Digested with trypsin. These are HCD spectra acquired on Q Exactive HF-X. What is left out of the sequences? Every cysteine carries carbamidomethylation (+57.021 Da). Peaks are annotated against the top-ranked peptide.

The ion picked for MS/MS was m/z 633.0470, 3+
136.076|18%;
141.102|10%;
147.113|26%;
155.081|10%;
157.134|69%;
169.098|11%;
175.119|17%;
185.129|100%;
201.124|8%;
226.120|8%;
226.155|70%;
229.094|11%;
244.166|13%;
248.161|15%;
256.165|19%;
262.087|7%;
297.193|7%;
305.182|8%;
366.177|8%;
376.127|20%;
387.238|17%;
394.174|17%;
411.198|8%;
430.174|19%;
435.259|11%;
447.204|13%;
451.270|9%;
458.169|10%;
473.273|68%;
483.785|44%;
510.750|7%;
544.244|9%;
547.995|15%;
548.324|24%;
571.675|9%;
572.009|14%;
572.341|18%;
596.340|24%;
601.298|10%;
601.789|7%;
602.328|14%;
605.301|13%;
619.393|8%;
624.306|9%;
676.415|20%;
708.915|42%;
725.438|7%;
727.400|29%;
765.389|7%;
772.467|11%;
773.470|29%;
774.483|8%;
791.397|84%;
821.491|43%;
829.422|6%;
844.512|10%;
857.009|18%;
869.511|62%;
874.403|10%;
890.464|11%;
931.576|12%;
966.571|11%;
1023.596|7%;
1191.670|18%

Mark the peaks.
| m/z | ion |
|---|---|
| 147.113 | y1 |
| 248.161 | y2 |
| 305.182 | y3 |
| 473.273 | y5 |
| 572.341 | y6 |
| 869.511 | y9 |
| 435.259 | y9^2+ |
| 966.571 | y10 |
| 483.785 | y10^2+ |
| 1191.670 | y13 |
| 596.340 | y13^2+ |
| 708.915 | y15^2+ |
| 821.491 | y17^2+ |
| 547.995 | y17^3+ |
| 857.009 | y18^2+ |
| 571.675 | y18^3+ |
| 185.129 | b2 |
| 256.165 | b3 |
| 931.576 | b10 |
| 157.134 | a2 |
| 141.102 | AP-CO internal |
| 155.081 | GP internal |
| 169.098 | AP internal |
| 201.124 | SI internal |
| 226.120 | PAG internal |
| 226.155 | PK internal |
| 297.193 | APK internal |
| 451.270 | PKPAG internal |
| 548.324 | PKPAGP internal |
| 619.393 | PKPKPA internal |
| 572.009 | y18^3+ isotope |

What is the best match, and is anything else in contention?
ALAPKPKPAGPPSIVPAGTK
Probability correct: 99%